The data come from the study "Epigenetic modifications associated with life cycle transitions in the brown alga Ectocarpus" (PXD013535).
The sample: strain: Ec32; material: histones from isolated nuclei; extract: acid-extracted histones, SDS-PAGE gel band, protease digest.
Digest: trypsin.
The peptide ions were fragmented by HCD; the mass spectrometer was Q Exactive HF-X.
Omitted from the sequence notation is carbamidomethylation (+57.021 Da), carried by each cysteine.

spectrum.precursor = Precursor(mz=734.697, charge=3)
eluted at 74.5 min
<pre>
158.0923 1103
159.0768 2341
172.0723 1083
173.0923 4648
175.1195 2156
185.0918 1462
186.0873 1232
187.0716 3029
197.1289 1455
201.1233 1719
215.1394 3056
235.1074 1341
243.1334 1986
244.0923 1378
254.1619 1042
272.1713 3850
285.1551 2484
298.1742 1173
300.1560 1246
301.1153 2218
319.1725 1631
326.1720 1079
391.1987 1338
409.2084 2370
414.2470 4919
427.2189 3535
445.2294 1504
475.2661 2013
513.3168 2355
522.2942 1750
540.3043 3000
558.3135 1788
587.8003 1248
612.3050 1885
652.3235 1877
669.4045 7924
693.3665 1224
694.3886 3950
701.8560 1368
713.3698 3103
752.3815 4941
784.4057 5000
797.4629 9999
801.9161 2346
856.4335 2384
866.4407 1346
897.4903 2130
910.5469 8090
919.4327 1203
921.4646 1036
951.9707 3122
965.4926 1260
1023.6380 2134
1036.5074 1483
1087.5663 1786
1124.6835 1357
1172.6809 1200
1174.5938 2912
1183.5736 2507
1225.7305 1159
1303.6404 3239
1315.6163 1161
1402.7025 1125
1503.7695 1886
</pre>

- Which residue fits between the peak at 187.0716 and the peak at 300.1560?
  Delta = 113.0844; match: leucine or isoleucine (L/I) (residue mass 113.0841).

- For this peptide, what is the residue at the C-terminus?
  Arginine (R)

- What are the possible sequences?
  DAIGNEVTVESW(kyn)LATHGVGSR (90%)

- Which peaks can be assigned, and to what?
  158.0923	y1-NH3
159.0768	a2
175.1195	y1
187.0716	b2
285.1551	internal IGN
300.1560	b3
301.1153	internal GNE
319.1725	y3
391.1987	internal SW(kyn)L
475.2661	y5
587.8003	y11++
652.3235	y12++
701.8560	y13++
713.3698	y7
752.3815	y14++
784.4057	y8
801.9161	y15++
866.4407	y16++
897.4903	y9
951.9707	y18++
1087.5663	y10
1174.5938	y11
1303.6404	y12
1402.7025	y13
1503.7695	y14

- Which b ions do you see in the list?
  b2 and b3.

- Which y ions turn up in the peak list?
  y1, y3, y5, y7, y8, y9, y10, y11, y12, y13, y14, y15, y16 and y18.

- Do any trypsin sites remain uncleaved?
  Missed cleavages: none.

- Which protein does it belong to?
  plastoquinol--plastocyanin reductase (PETC, D7FL45), residues 104 to 124.